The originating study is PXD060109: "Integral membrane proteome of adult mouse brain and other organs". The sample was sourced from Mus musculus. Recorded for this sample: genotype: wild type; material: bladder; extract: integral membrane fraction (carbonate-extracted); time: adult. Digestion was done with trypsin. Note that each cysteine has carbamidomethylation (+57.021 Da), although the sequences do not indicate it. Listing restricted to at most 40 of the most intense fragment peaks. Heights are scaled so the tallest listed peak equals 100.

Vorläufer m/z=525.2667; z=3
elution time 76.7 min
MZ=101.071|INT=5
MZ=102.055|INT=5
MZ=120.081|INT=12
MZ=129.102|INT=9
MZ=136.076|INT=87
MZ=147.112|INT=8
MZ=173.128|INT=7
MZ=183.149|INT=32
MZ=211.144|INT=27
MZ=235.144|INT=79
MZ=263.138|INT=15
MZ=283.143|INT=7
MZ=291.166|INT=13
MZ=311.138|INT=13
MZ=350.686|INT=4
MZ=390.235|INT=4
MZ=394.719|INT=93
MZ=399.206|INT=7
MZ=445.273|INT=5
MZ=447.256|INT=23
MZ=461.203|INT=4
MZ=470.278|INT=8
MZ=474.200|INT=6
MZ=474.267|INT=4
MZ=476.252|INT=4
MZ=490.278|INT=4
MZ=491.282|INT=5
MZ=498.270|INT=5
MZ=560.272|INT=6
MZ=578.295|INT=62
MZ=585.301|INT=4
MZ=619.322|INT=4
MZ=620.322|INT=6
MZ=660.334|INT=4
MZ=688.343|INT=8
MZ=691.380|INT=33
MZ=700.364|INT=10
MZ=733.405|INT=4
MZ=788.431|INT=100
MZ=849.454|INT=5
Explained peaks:
101.071 Imm-Q
102.055 Imm-E
120.081 Imm-F
129.102 y1-H2O
147.112 y1
350.686 y7 2+
461.203 b4
474.267 y5
560.272 b5
585.301 y6-H2O
700.364 y7
Match: SPFEVQVSPEAGAQK
Posterior probability: 0.90
Molecular formula: C69H108N18O24
Precursor mass error: -0.1 ppm
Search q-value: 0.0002
Protein: Filamin-C (Flnc, Q8VHX6)
Species: Mus musculus
Observed mass: 1572.778 Da
Probable co-eluting peptide: VYPLMGVSGK, 2+, precursor 525.79. Ions: b2 263.138, y3 291.166, y4 390.235, y5 447.256, y6 578.295, y7 691.380, y8 788.431